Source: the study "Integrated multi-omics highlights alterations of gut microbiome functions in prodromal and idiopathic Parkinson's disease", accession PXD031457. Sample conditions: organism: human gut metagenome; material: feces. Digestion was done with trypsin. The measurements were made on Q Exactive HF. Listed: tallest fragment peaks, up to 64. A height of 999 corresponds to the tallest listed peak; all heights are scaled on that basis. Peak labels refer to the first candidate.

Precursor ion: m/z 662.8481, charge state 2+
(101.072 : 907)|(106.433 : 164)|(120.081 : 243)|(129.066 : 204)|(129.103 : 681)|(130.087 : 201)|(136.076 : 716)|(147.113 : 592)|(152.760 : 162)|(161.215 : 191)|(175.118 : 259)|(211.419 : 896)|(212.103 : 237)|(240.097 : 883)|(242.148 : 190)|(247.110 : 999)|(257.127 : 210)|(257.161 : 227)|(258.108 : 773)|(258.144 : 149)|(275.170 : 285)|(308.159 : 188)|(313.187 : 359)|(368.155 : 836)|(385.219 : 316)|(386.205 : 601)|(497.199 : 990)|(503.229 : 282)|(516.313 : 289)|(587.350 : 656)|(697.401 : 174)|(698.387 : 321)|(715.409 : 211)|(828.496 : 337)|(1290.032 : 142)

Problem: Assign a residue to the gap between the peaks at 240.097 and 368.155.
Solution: Delta = 128.058; match: glutamine (Q) (residue mass 128.059).

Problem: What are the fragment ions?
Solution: y1 +K at 147.113, y2 +Q at 275.170, y4 +LQ at 516.313, y5 +A at 587.350, y6 +Q at 715.409, y7 +L at 828.496, b2 +[Gln->pyro-Glu]-QQ at 240.097, b3 +Q at 368.155, b4 +E at 497.199, y1-18 at 129.103, y1-17 at 130.087, y2-18 at 257.161, y2-17 at 258.144, y3-18 at 385.219, y3-17 at 386.205, y6-17 at 698.387, a2 at 212.103, LQ internal at 242.148, QQ internal at 257.127, QE internal at 258.108, LQA internal at 313.187, imm(Q) at 101.072

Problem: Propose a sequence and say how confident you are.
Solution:
* [Gln->pyro-Glu]-QQQELQALQQK (almost certain)

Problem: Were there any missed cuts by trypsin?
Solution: No missed cleavages.